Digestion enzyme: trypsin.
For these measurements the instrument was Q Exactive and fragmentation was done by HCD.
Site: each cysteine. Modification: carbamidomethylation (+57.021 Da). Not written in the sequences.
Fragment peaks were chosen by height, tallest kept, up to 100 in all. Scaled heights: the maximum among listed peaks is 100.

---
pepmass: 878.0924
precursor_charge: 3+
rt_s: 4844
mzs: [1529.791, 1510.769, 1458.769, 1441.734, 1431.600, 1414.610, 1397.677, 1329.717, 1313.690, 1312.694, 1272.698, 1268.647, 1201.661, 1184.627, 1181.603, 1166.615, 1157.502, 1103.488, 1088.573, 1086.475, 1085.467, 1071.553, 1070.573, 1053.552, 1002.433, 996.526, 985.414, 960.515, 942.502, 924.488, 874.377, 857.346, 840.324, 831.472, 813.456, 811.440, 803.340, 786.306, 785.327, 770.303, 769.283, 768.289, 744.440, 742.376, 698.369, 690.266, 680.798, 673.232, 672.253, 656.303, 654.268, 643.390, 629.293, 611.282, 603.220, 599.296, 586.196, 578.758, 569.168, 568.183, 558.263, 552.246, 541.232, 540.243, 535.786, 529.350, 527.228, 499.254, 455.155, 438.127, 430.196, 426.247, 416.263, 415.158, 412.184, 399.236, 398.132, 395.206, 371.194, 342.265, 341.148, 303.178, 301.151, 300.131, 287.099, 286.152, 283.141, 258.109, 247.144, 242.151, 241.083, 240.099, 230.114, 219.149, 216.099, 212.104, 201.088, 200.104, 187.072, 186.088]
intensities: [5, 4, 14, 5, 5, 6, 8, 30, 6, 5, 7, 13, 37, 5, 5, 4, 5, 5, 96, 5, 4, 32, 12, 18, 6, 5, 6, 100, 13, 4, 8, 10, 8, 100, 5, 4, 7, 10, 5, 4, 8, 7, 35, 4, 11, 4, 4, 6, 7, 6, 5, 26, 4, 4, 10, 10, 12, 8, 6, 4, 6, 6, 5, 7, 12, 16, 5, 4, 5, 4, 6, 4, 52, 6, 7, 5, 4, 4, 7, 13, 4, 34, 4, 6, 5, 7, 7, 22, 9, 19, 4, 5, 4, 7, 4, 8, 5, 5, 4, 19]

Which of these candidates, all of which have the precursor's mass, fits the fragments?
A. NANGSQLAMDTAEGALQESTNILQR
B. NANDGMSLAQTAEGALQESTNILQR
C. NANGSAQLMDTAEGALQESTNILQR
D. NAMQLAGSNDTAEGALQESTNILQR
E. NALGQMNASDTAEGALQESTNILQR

B
Counting the matched b and y ions gives 18 for A, 21 for B, 18 for C, 18 for D and 17 for E.

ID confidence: confident, 99%
Annotated peaks: 960.515 y_8 | 831.472 y_7 | 1088.573 y_9 | 416.263 y_3 | 1201.661 y_10 | 744.440 y_6 | 303.178 y_2 | 1071.553 y_9-NH3 | 1329.717 y_12 | 643.390 y_5 | 258.109 int QE | 242.151 int LQ | 186.088 b_2 | 529.350 y_4 | 1458.769 y_13 | 942.502 y_8-H2O | 1070.573 y_9-H2O | 535.786 y_9-H2O^2 | 586.196 b_6-NH3 | 603.220 b_6 | 786.306 b_8-NH3 | 857.346 b_9-NH3 | 212.104 int QT-H2O | 874.377 b_9 | 371.194 int LQE | 1272.698 y_11 | 283.141 int AQT-H2O | 286.152 y_2-NH3 | 672.253 b_7-H2O | 803.340 b_8 | 430.196 int QTAE | 985.414 b_10-NH3 | 300.131 b_3 | 1002.433 b_10 | 1414.610 b_15-NH3 | 1313.690 y_12-NH3+i | 415.158 b_4 | 673.232 b_7-NH3 | 1529.791 y_14 | 200.104 int AQ | 455.155 b_5-NH3 | 1441.734 y_13-NH3 | 785.327 b_8-H2O | 1184.627 y_10-NH3 | 201.088 int AE | 1086.475 b_11-H2O+i | 287.099 int NDG | 399.236 y_3-NH3 | 813.456 y_7-H2O | 1157.502 b_12-NH3 | 240.099 int QE-H2O | 1103.488 b_11 | 1312.694 y_12-NH3 | 216.099 int TN | 301.151 int AQT | 187.072 int EG | 230.114 int QT | 1085.467 b_11-H2O | 398.132 b_4-NH3